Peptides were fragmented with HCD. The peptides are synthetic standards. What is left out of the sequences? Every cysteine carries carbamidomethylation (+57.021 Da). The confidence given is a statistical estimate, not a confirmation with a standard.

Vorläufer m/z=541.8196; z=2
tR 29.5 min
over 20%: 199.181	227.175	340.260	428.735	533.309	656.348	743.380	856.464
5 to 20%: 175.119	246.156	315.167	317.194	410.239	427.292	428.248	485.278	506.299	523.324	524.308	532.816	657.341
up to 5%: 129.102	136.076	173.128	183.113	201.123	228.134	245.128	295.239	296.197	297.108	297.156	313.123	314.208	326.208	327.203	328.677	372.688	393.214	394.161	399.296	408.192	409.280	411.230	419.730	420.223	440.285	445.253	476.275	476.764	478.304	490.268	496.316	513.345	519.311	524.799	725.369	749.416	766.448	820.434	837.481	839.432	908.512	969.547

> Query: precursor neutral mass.
M = (m/z − 1.00728) × 2 = 1081.625 Da.

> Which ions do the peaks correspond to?
175.119 is y1 +R, 246.156 is y2 +A, 317.194 is y3 +A, 445.253 is y4 +Q, 656.348 is y6 +NP, 328.677 is y6++, 743.380 is y7 +S, 856.464 is y8 +L, 428.735 is y8++, 969.547 is y9 +L, 485.278 is y9++, 227.175 is b2 +LL, 340.260 is b3 +L, 427.292 is b4 +S, 766.448 is b7 +NPQ, 837.481 is b8 +A, 908.512 is b9 +A, 725.369 is y7-H2O, 839.432 is y8-NH3, 419.730 is y8-H2O++, 420.223 is y8-NH3++, 476.275 is y9-H2O++, 476.764 is y9-NH3++, 409.280 is b4-H2O, 523.324 is b5-H2O, 524.308 is b5-NH3, 749.416 is b7-NH3, 199.181 is a2, 399.296 is a4, 532.816 is p-H2O++, 533.309 is p-NH3++, 173.128 is internal LS-CO, 183.113 is internal LS-H2O, 201.123 is internal LS, 296.197 is internal LLS-H2O, 297.156 is internal PQA, 314.208 is internal LLS, 315.167 is internal LSN, 428.248 is internal LLSN

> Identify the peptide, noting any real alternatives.
#1 LLLSNPQAAR (99%)